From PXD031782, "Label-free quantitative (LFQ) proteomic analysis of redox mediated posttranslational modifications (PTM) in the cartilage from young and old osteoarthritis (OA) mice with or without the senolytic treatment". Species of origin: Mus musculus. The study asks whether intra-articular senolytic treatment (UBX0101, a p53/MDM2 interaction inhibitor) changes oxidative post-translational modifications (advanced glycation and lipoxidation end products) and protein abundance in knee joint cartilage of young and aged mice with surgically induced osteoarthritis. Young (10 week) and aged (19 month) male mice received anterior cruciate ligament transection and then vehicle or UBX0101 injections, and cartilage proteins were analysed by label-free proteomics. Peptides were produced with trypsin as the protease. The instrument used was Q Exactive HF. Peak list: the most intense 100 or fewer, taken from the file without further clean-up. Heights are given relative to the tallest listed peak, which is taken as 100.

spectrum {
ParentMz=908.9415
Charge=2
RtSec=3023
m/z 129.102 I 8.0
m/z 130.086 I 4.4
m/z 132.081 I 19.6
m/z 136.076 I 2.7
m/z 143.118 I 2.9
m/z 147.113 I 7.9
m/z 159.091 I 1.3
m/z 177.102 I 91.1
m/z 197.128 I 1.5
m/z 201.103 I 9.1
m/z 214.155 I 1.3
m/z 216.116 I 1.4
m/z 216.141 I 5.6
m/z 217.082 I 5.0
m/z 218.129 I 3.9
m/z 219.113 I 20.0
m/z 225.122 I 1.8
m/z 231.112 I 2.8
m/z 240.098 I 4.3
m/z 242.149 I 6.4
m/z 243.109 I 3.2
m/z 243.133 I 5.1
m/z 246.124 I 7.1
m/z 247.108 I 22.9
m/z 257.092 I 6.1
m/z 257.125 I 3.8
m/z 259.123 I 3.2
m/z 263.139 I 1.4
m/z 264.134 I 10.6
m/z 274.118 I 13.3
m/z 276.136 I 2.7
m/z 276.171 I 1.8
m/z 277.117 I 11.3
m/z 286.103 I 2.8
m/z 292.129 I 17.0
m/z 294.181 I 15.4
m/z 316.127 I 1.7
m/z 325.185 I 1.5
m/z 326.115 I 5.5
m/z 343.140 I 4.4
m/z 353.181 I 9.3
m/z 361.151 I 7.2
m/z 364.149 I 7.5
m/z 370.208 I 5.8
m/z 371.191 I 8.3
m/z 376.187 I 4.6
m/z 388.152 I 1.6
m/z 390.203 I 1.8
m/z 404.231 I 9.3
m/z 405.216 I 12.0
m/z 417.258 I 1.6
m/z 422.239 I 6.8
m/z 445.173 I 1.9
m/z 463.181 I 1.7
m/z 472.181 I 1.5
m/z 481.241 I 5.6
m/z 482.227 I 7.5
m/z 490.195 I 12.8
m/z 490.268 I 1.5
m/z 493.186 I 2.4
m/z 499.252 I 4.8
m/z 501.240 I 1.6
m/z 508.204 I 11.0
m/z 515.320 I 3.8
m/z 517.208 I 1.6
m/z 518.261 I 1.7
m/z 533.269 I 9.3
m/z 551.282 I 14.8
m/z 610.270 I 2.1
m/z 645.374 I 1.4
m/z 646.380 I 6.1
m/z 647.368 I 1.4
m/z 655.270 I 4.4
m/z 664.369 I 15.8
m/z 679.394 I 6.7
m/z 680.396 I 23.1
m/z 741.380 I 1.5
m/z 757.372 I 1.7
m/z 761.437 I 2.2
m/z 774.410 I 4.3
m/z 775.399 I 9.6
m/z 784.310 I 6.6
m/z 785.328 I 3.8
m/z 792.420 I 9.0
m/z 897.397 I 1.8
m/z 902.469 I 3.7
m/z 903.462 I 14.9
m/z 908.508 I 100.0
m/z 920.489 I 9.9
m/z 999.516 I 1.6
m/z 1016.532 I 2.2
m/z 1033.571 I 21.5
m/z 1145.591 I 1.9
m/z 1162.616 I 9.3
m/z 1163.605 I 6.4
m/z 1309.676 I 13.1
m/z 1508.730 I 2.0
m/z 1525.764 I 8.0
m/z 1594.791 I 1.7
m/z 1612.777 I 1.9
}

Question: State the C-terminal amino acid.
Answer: K (lysine).

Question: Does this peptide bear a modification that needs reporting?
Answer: Yes, report carbamidomethylation on the N-terminus.

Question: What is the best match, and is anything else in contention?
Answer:
1) (cam)-FSSEFELQQLEQFK | 85%

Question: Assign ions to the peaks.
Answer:
y1+	147.11
y2+	294.18
y3+	422.24
y4+	551.28
y5+	664.37
y6+	792.42
y7+	920.49
y8+	1033.57
y9+	1162.62
y10+	1309.68
y12+	1525.76
y13+	1612.78
b2+	292.13
b4+	508.20
b5+	655.27
b6+	784.31
b7+	897.40
y1-H2O+	129.10
y1-NH3+	130.09
y2-H2O+	276.17
y3-H2O+	404.23
y3-NH3+	405.22
y4-H2O+	533.27
y6-H2O+	774.41
y6-NH3+	775.40
y7-H2O+	902.47
y7-NH3+	903.46
y8-NH3+	1016.53
y9-NH3+	1145.59
y12-NH3+	1508.73
y13-H2O+	1594.79
b2-H2O+	274.12
b3-H2O+	361.15
b4-H2O+	490.20
a1+	177.10
a2+	264.13
internal-LQ-CO	214.16
internal-SE	217.08
internal-EL-H2O	225.12
internal-LQ	242.15
internal-EL	243.13
internal-QQ	257.13
internal-QF	276.14
internal-EF	277.12
internal-ELQ-H2O	353.18
internal-SEF	364.15
internal-LQQ	370.21
internal-ELQ	371.19
internal-FEL	390.20
internal-ELQQ	499.25
internal-FELQ	518.26

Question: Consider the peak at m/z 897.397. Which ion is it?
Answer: Identity of m/z 897.397: b7+ - the first 7 residues (FSSEFEL), charge 1+.

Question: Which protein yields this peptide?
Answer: Aminopeptidase N (Anpep, P97449), residues 908 to 921.

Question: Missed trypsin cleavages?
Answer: There are none.